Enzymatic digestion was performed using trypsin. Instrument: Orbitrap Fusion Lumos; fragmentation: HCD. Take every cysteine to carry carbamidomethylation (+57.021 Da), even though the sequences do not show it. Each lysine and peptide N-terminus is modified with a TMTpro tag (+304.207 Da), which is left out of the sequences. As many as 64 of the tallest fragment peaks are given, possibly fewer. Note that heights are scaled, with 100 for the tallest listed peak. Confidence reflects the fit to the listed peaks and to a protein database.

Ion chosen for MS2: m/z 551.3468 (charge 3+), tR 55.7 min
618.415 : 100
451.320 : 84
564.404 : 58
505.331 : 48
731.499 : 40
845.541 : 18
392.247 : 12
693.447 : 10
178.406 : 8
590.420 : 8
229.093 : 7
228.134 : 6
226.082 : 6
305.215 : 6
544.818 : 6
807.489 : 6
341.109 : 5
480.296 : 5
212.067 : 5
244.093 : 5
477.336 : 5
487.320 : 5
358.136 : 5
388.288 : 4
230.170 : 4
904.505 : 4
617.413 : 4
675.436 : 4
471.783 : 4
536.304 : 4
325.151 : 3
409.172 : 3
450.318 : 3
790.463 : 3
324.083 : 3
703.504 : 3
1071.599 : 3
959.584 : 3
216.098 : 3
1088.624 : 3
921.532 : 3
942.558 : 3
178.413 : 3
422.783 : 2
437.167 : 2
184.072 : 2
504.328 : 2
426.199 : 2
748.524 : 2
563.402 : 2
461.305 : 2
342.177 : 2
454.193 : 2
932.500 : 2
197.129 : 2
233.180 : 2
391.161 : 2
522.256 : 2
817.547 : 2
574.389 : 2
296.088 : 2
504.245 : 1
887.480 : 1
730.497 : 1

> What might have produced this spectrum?
SLLLNNELK (prob. 0.99)

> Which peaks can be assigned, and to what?
b3 at 618.415, y1 at 451.320, y2 at 564.404, b2 at 505.331, b4 at 731.499, b5 at 845.541, b1 at 392.247, y3 at 693.447, a3 at 590.420, int(NN) at 229.093, int(LN) at 228.134, int(NE-H2O) at 226.082, cleaved tag at 305.215, y4 at 807.489, int(NE) at 244.093, a2 at 477.336, b2-H2O at 487.320, int(NNE) at 358.136, y5-NH3 at 904.505, y3-H2O at 675.436, y4-NH3 at 790.463, a4 at 703.504, b7-NH3 at 1071.599, b6 at 959.584, int(NE-CO) at 216.098, b7 at 1088.624, y5 at 921.532, b6-NH3 at 942.558, int(LNN) at 342.177, a5 at 817.547

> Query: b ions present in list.
b1, b2, b3, b4, b5, b6 and b7.

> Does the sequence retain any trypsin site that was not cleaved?
Zero missed sites.

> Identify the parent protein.
Thioredoxin domain-containing protein 11 (TXNDC11, Q6PKC3), residues 365 to 373.